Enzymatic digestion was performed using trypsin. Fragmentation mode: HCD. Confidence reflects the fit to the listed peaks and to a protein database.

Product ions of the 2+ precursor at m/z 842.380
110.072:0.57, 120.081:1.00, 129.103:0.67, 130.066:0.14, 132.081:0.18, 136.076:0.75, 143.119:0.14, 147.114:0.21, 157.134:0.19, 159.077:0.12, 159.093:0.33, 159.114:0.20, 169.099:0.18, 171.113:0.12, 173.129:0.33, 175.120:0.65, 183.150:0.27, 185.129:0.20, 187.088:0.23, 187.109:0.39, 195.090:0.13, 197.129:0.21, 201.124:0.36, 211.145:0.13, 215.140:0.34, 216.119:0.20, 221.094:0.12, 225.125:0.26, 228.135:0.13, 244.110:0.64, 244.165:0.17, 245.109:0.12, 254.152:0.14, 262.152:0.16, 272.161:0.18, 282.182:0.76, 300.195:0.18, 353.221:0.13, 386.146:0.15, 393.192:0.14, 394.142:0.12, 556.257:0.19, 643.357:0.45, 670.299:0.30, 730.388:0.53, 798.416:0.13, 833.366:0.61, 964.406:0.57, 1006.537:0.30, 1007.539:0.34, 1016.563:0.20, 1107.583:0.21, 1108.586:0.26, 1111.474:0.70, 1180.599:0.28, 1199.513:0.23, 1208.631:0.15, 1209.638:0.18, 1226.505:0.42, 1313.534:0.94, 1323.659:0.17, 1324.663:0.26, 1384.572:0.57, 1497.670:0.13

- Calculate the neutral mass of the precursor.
  Taking the proton mass 1.00728 off the m/z and then multiplying by 2 gives 1682.745 Da.

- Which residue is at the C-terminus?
  Residue: arginine (R).

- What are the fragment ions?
  120.08,imm(F)
136.08,imm(Y)
157.13,int. LA-CO
159.08,int. AS
159.11,a2
169.10,b2-H2O
173.13,int. SL-CO
175.12,y1
185.13,int. LA
187.11,b2
201.12,int. SL
254.15,int. SLA-H2O
262.15,y2
272.16,int. SLA
282.18,b3-H2O
300.20,b3
353.22,b4-H2O
393.19,y3
394.14,int. DFM
556.26,y4
670.30,y5
833.37,y6
964.41,y7
1111.47,y8
1226.51,y9
1313.53,y10
1384.57,y11
1497.67,y12

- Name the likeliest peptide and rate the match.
  VSLASDFMYNYMSR
Estimated probability: 99%

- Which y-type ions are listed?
  y1, y2, y3, y4, y5, y6, y7, y8, y9, y10, y11 and y12.